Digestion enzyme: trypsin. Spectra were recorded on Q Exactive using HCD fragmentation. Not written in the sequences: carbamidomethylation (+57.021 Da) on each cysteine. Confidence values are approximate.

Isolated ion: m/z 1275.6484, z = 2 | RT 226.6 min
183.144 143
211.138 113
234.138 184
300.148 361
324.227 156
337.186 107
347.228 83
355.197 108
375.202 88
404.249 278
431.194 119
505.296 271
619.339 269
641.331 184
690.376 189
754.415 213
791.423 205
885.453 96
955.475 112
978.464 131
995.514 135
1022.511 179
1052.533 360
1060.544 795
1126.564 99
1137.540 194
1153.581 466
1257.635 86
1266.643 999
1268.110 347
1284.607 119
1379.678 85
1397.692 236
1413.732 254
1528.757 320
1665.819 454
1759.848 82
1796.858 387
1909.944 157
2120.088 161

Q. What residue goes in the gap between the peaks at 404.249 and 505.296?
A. Between the peaks lies a gap of 101.047, matching threonine (T), for which the residue mass is 101.048.

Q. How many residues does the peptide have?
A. 24 residues long.

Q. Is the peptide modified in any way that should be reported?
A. No, nothing to report.

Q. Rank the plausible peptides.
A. ELGMPIIMHDFITGGFTANTGLSK
Chance of being right: 90%

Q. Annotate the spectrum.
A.
- 1060.544: y20 2+
- 1153.581: y12
- 1665.819: y16
- 1796.858: y17
- 1052.533: y11
- 1528.757: y15
- 404.249: y4
- 505.296: y5
- 619.339: y6
- 1413.732: y14
- 1397.692: b12
- 754.415: b7
- 791.423: y8
- 1137.540: b10
- 690.376: y7
- 641.331: b6
- 1022.511: b9
- 2120.088: y20
- 1909.944: y18
- 324.227: int. PII
- 995.514: y10
- 1284.607: b11
- 431.194: b4
- 955.475: y18 2+
- 885.453: b8
- 1379.678: b12-H2O
- 347.228: y3
- 1759.848: b16

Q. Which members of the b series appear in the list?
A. b4, b6, b7, b8, b9, b10, b11, b12 and b16.

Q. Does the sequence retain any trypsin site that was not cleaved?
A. None.

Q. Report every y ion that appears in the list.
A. y3, y4, y5, y6, y7, y8, y10, y11, y12, y14, y15, y16, y17, y18 and y20.

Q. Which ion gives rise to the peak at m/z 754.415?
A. m/z 754.415 is identified as b7, representing the first 7 residues (ELGMPII), charge 1+.